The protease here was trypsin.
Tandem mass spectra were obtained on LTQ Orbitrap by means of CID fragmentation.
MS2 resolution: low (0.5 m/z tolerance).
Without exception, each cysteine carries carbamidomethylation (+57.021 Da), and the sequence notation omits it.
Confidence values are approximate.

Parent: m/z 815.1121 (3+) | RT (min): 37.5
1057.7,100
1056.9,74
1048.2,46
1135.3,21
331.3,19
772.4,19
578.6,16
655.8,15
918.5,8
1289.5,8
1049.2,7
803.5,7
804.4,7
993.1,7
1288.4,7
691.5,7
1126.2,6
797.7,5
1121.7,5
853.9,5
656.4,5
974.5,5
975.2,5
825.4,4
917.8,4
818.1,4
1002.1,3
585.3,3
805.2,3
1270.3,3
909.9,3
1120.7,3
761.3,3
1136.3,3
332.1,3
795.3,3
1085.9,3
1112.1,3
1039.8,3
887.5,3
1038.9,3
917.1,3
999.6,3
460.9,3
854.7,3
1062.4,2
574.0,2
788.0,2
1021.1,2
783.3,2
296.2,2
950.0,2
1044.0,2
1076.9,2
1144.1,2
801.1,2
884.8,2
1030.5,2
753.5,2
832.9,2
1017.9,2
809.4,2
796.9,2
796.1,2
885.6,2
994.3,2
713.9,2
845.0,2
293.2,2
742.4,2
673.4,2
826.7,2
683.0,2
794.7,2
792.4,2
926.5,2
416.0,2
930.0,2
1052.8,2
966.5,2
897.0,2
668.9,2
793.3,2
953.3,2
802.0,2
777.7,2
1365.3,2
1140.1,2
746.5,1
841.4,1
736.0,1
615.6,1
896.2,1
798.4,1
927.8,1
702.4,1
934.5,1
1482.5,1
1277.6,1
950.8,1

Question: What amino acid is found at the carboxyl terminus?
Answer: R, arginine.

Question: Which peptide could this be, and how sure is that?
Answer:
- EGYELQVSRPEVIIREVDGVR	0.99

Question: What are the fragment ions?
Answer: y3 = 331.3, y10++ = 578.6, y17+++ = 655.8, y6-H2O = 656.4, y12++ = 691.5, y20+++ = 772.4, y16-NH3++ = 918.5, b17++ = 999.6, b18++ or y9 = 1056.9, b9 = 1062.4, b20++ = 1135.3

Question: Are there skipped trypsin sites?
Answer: Yes, 1; the enzyme did not cut after R15.

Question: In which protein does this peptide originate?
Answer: Large ribosomal subunit assembly factor BipA (bipA, A0A2T5IRC9), residues 380 to 400.

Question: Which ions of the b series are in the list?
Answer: b9, b17 and b20.

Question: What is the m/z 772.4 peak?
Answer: It is y20+++ at m/z 772.4: the last 20 residues (GYELQVSRPEVIIREVDGVR), charge 3+.